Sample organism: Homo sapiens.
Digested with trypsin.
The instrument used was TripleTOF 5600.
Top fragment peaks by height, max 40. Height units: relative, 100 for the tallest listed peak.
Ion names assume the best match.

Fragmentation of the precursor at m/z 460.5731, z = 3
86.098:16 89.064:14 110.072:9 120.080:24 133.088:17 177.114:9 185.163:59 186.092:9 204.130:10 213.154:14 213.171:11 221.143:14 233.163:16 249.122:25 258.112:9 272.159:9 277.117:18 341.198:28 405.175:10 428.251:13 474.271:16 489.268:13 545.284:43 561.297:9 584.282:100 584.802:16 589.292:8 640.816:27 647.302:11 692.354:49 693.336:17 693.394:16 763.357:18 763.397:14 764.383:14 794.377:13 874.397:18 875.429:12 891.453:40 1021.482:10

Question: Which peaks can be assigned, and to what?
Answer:
341.198  y3 +HGK
545.284  y5 +GF
692.354  y6 +F
763.397  y7 +A
891.453  y8 +Q
584.282  y10^2+ +FE
640.816  y11^2+ +L
489.268  b4
875.429  b8-17
185.163  a2
249.122  internal-FE-28
277.117  internal-FE
405.175  internal-FEQ
86.098  imm(L/I)
110.072  imm(H)
120.080  imm(F)

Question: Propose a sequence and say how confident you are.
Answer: VLFEQAFGFHGK (prob. 99%)

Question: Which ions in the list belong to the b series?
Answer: b4.

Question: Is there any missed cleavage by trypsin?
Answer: It has none.

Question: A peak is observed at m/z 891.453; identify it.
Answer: You are looking at y8 at m/z 891.453, which corresponds to the last 8 residues (QAFGFHGK), charge 1+.

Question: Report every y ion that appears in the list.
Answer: y3, y5, y6, y7, y8, y10 and y11.